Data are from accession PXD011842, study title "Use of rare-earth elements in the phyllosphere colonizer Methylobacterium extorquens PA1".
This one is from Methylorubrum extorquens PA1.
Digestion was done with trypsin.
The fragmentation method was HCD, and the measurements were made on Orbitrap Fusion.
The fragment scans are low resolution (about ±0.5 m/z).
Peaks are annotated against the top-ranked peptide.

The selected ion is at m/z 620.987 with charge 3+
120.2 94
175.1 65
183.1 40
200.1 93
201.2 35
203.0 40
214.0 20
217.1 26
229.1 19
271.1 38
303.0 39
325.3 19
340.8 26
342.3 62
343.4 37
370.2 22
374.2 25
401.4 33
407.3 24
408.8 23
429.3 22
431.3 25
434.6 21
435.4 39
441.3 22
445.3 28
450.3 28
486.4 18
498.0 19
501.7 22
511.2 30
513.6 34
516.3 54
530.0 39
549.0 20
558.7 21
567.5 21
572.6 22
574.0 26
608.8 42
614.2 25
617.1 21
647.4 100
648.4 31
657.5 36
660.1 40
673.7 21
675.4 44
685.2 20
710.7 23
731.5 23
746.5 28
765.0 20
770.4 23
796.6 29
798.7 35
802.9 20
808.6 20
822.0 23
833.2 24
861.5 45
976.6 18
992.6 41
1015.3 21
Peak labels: 175.1 -> y1 +R; 374.2 -> y4 +AGA; 445.3 -> y5 +A; 516.3 -> y6 +A; 647.4 -> y7 +M; 861.5 -> y9 +DV; 431.3 -> y9^2; 992.6 -> y10 +M; 710.7 -> y14^2; 200.1 -> b2 +AQ; 271.1 -> b3 +A; 370.2 -> b4 +V; 441.3 -> b5 +A; 685.2 -> b7 +PF; 435.4 -> b9^2 +LA; 808.6 -> b17^2; 229.1 -> y2-NH3; 183.1 -> b2-NH3; 746.5 -> y8 or y15^2; 120.2 -> F immonium; 648.4 -> y7+i
Possible peptides:
* AQAVAPFLAMDVMAAAGAR - 99%
Chemical formula: C81H133N23O23S2; Calculated mass: 1859.9386 Da; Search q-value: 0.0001; Neutral mass: 1859.939 Da; Residues whose order the peaks leave open: A1-Q2, P6-F7, L8-A9, D11-V12, A16-G17